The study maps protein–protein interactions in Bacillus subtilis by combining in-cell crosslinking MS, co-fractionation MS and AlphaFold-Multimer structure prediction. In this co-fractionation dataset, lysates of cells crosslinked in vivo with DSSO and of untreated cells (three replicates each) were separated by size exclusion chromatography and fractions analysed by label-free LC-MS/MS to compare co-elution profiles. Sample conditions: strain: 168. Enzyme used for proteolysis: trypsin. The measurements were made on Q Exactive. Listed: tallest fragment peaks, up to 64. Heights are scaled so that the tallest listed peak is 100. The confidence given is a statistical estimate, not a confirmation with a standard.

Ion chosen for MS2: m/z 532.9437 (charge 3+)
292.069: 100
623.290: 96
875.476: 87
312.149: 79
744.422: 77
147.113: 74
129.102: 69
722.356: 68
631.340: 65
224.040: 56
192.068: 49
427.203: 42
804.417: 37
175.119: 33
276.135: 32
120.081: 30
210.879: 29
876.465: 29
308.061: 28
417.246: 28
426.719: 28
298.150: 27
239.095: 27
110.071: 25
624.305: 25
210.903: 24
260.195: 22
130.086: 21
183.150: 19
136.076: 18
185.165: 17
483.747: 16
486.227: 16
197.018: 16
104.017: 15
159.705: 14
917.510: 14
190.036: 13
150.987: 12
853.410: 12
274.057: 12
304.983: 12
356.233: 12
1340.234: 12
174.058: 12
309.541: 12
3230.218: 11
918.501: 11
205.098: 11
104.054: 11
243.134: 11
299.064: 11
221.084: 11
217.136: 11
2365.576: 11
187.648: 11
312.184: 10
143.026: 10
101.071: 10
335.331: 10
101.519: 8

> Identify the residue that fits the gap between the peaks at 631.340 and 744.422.
The spacing comes out at 113.082. That corresponds to leucine or isoleucine (L/I), residue mass 113.084.

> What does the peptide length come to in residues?
The peptide is 13 residues long.

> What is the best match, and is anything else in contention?
ERAEHVMLVDLER (0.98)

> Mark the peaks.
104.05 (immonium M), 110.07 (immonium H), 175.12 (y1), 312.15 (b5 2+), 417.25 (y3), 427.20 (b7 2+), 483.75 (b8 2+), 486.23 (b4), 623.29 (b5), 631.34 (y5), 722.36 (b6), 744.42 (y6), 853.41 (b7), 875.48 (y7)

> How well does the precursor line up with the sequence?
Theoretical m/z = 532.9436, thus error = +0.2 ppm.

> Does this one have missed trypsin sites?
Count: 1. Location: after R2.

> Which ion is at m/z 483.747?
The ion b8 2+ gives the peak at m/z 483.747; it corresponds to the first 8 residues (ERAEHVML), charge 2+.

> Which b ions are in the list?
b4, b5, b6, b7 and b8.